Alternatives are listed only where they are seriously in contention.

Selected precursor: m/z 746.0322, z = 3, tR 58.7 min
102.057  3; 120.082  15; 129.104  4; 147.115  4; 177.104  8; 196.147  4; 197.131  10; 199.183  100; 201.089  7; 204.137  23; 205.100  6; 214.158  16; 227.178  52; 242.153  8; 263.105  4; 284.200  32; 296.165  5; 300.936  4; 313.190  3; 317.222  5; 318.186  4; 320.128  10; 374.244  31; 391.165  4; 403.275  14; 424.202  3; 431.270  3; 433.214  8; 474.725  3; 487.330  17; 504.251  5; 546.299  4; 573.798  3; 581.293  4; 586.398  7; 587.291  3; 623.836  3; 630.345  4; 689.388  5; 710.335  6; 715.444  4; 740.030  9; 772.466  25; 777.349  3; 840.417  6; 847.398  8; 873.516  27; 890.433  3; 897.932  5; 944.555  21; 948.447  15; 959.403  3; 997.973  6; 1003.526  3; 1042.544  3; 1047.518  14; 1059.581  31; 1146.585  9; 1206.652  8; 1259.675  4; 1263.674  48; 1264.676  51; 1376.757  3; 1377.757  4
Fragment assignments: a2 at 214.16; y8 at 948.45; imm. F at 120.08; y9 at 1047.52; p-H2O+++ at 740.03; y10 at 1146.59; y7 at 847.40; b2 at 242.15; y6 at 710.34; y18++ at 997.97; y15++ at 840.42; y16++ at 897.93; b3-NH3 at 296.17; y5 at 581.29; y11 at 1259.68; y11++ at 630.35; y8++ at 474.73; y7++ at 424.20; imm. E at 102.06; b3 at 313.19; y10++ at 573.80; b9-H2O at 959.40
Peptide call: QLAEDGMTMLVVTHEMGFAR
Match probability: 99%
Competing matches: -
Molecular formula: C95H154N26O30S3
Calculated mass: 2235.0486 Da
Cleavages seen: 11 of 19
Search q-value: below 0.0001
Further peaks fit a co-eluting peptide: ILGFDATGEVIGLGK/2 at m/z 745.43, with y1 at 147.12; y2 at 204.14; b2 at 227.18; b3 at 284.20; y3 at 317.22; y4 at 374.24; b4 at 431.27; y5 at 487.33; b5 at 546.30; y6 at 586.40; y7 at 715.44; y8 at 772.47; y9 at 873.52; y10 at 944.56; b10 at 1003.53; y11 at 1059.58; y12 at 1206.65; y13 at 1263.67; y14 at 1376.76

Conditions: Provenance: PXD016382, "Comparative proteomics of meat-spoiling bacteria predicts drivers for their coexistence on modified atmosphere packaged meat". Conditions of this sample: material: bacterial cells; medium: meat simulation medium; time: exponential growth phase. Protein digestion was performed with trypsin. The spectra come from Q Exactive HF-X, and fragmentation was by HCD.